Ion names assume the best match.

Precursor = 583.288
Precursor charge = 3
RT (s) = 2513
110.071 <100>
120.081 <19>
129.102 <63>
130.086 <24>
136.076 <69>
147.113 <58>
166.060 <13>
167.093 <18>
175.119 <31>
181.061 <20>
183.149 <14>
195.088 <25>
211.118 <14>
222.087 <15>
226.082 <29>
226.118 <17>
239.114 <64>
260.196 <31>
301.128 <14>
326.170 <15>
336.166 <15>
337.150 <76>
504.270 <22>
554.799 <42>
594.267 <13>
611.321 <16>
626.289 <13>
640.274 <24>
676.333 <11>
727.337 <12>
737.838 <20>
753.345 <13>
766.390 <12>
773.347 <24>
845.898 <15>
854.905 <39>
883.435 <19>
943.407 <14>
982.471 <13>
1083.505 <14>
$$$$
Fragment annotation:
175.119 → y1 +R
676.333 → y5
554.799 → y8^2 +LYR
640.274 → b6
753.345 → b7 +L
594.267 → b10^2 +YRD
737.838 → b12^2 +TW
222.087 → b3-18
136.076 → imm. Y
Candidate: [Gln->pyro-Glu]-QGAERDLYRDTWVR, 90%
Share of listed intensity explained: 22% | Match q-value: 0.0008 | Protein match: Mitochondrial fission process protein 1 (Mtfp1, Q9CRB8) | Position in protein: 7-20 | Taxon: Mus musculus | Residues whose order the peaks leave open: Q1-D6, Y8-R9, T11-W12

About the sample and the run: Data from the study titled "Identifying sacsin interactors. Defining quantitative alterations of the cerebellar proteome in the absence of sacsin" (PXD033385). Species in the dataset: Homo sapiens and Mus musculus. Conditions of this sample: strain: C57BL/6; material: cerebellum; genotype: wild type; extract: whole tissue lysate (8 M urea); method: Orbitrap Exploris 480. Peptides were generated by digestion with trypsin. Fragmentation used: HCD.